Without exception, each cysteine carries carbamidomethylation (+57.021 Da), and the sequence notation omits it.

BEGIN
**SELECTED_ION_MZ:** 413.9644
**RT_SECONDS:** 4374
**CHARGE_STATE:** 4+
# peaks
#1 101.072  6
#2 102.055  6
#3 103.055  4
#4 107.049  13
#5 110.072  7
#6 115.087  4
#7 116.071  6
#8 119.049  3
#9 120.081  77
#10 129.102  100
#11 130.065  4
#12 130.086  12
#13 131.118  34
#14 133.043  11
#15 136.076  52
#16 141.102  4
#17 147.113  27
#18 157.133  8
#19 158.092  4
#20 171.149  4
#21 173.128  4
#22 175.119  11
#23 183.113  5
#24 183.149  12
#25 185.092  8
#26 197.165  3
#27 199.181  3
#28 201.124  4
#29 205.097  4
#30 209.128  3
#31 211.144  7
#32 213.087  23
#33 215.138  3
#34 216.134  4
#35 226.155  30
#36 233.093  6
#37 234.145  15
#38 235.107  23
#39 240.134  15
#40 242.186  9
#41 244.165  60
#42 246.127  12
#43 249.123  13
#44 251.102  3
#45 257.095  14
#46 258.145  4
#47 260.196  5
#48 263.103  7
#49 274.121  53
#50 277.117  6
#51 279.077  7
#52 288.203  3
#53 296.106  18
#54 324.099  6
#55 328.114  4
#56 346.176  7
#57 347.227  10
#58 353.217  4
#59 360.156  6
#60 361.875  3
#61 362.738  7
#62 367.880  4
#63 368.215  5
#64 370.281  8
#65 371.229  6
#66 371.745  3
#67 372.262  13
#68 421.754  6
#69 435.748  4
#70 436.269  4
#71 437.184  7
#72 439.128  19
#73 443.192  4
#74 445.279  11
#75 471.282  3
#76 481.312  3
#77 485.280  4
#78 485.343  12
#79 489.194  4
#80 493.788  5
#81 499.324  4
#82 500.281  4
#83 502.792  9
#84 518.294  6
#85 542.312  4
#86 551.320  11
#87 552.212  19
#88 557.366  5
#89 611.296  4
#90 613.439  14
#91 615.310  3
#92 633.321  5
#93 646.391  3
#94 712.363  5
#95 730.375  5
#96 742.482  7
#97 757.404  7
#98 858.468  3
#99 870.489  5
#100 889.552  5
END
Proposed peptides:
#1 LCYDPDFEKLKPK [confident, 99%]
Modifications: only the fixed ones
Molecular formula: C76H117N17O22S
Mass error: +0.3 ppm
Bonds covered: 11 of 12
From protein: Glutathione S-transferase Mu 5 (GSTM5, P46439)
Precursor neutral mass: 1651.828 Da
Stretches of unproven order: L1-C2
Fragment matches: 102.055: imm. E | 120.081: imm. F | 129.102: y1-H2O | 130.086: y1-NH3 | 133.043: imm. C(cam) | 136.076: imm. Y | 147.113: y1 | 226.155: y2-H2O | 244.165: y2 | 246.127: a2 | 274.121: b2 | 328.114: DPD internal | 353.217: EKL-H2O internal | 360.156: PDF internal | 362.738: y6-H2O^2+ | 367.880: y9^3+ | 368.215: y9^3+ isotope | 370.281: KLK internal | 371.229: EKL internal | 371.745: y6^2+ | 372.262: y3 | 436.269: y7-H2O^2+ | 437.184: b3 | 439.128: CYD internal | 445.279: y7^2+ | 485.343: y4 | 489.194: PDFE internal | 493.788: y8-H2O^2+ | 499.324: EKLK internal | 502.792: y8^2+ | 518.294: FEKL internal | 542.312: y9-H2O^2+ | 551.320: y9^2+ | 552.212: b4 | 613.439: y5 | 730.375: PDFEKL internal | 742.482: y6 | 889.552: y7

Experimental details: Derived from Homo sapiens. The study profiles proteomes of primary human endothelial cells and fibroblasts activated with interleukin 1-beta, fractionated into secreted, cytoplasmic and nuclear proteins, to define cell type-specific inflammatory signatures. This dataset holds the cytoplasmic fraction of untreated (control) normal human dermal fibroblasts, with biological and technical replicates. Recorded for this sample: material: primary fibroblasts; treatment: untreated control; extract: cytoplasmic fraction; method: LC-MS/MS data-dependent, Q Exactive, label-free. enzyme=trypsin. Spectra were acquired by HCD fragmentation.